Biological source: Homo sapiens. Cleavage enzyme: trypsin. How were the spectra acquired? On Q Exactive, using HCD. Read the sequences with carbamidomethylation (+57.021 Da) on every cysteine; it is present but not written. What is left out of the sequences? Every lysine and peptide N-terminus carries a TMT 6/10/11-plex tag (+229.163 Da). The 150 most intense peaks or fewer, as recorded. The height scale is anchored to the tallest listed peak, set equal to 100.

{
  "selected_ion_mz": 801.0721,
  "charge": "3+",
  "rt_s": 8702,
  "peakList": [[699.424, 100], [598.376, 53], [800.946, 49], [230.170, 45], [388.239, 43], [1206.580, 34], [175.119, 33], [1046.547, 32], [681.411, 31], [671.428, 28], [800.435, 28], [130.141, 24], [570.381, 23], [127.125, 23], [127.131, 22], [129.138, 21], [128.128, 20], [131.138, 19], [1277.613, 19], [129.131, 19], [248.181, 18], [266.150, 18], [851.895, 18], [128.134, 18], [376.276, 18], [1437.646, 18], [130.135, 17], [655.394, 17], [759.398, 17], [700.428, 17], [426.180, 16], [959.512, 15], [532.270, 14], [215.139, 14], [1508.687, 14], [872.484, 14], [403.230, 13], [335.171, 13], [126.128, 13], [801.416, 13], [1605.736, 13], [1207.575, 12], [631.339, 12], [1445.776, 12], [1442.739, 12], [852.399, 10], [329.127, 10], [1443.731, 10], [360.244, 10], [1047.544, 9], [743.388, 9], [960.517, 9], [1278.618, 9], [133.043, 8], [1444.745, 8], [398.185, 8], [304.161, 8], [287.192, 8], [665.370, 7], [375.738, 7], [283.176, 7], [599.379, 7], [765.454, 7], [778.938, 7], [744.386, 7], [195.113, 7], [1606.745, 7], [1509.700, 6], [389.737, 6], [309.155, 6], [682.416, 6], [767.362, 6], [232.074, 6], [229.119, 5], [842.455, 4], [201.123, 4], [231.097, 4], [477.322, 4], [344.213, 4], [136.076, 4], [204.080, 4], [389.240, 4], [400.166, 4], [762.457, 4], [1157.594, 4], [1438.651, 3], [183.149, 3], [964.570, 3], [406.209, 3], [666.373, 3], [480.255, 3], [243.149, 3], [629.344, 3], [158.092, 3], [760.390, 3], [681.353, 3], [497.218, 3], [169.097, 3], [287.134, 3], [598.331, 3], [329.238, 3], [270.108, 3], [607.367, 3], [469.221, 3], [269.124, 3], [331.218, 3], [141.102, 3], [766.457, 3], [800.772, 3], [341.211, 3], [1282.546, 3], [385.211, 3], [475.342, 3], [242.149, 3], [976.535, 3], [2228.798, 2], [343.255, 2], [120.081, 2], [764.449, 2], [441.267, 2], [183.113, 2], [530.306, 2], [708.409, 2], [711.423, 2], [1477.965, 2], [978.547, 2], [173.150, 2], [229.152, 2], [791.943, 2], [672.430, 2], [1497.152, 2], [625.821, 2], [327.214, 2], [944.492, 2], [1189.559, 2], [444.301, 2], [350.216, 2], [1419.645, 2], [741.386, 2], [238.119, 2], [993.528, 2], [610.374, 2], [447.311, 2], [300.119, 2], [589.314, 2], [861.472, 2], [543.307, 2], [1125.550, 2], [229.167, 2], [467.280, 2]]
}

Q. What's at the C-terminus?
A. It is arginine (R).

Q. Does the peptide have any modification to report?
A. No modifications to list.

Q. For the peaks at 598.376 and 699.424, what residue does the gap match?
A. Delta = 101.048; match: threonine (T) (residue mass 101.048).

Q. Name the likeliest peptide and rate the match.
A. GTPLTPPACACSSLQVEVER 99%

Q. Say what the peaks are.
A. 126.13 reporter | 127.13 reporter | 127.13 reporter | 128.13 reporter | 128.13 reporter | 129.13 reporter | 129.14 reporter | 130.14 reporter | 130.14 reporter | 131.14 reporter | 133.04 imm. C(cam) | 141.10 internal PA-CO | 158.09 y1-NH3 | 169.10 internal PA | 175.12 y1 | 183.11 internal SL-H2O | 195.11 internal PP | 201.12 internal SL | 204.08 internal AC-CO | 215.14 internal LT | 229.12 internal VE | 230.17 cleaved tag | 232.07 internal AC | 242.15 internal LQ | 266.15 internal PPA | 287.13 y2-NH3 | 287.19 b1 | 304.16 y2 | 329.13 internal PAC | 360.24 a2 | 388.24 b2 | 389.24 b2 iso1 | 400.17 internal PACA | 403.23 y3 | 426.18 internal PPAC | 467.28 b3-H2O | 497.22 internal PPACA | 532.27 y4 | 570.38 a4 | 598.38 b4 | 599.38 b4 iso1 | 631.34 y5 | 671.43 a5 | 672.43 a5 iso1 | 681.41 b5-H2O | 682.42 b5-H2O iso1 | 699.42 b5 | 700.43 b5 iso1 | 741.39 y6-H2O | 759.40 y6 | 851.90 y15++ | 852.40 y15++ iso1 | 872.48 y7 | 959.51 y8 | 960.52 y8 iso1 | 964.57 b8 | 1046.55 y9 | 1047.54 y9 iso1 | 1189.56 y10-NH3 | 1206.58 y10 | 1207.58 y10 iso1 | 1277.61 y11 | 1278.62 y11 iso1 | 1419.65 y12-H2O | 1437.65 y12 | 1438.65 y12 iso1 | 1508.69 y13 | 1509.70 y13 iso1 | 1605.74 y14 | 1606.75 y14 iso1

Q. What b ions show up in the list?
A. b1, b2, b4, b5 and b8.

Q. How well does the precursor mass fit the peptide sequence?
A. Error in ppm: -1.5 (calculated m/z 801.0733).